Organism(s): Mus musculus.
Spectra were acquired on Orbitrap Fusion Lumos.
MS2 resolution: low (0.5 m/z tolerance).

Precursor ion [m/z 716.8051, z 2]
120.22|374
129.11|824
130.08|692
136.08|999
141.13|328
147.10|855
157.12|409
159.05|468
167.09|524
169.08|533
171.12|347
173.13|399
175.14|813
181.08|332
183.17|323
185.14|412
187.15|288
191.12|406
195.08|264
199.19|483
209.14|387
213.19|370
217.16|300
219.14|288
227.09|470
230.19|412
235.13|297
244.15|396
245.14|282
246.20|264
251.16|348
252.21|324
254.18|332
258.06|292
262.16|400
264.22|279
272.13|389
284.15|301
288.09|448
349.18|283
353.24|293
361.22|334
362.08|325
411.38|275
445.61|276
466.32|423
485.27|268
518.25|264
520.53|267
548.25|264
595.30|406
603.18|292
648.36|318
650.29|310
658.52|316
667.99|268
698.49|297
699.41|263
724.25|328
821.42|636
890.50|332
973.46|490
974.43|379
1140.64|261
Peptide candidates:
1) EPAFS[+79.9663]PEEGYVK [confident, 99%]
Calculated monoisotopic mass: 1431.5959 Da
Precursor mass error: -0.2 ppm
Protein: Echinoderm microtubule-associated protein-like 1 (Eml1, Q05BC3)
Protein's organism: Mus musculus
Measured neutral mass: 1431.596 Da
Residues the ladder does not order: E1-P2, A3-S5, G9-Y10
Identified fragments: 147.10 y1 | 246.20 y2 | 466.32 y4 | 595.30 y5 | 724.25 y6 | 821.42 y7 | 411.38 y7++ | 227.09 b2 | 129.11 y1-H2O | 890.50 y8-H3PO4 | 199.19 a2 | 667.99 parent-H3PO4++ | 120.22 F immonium | 136.08 Y immonium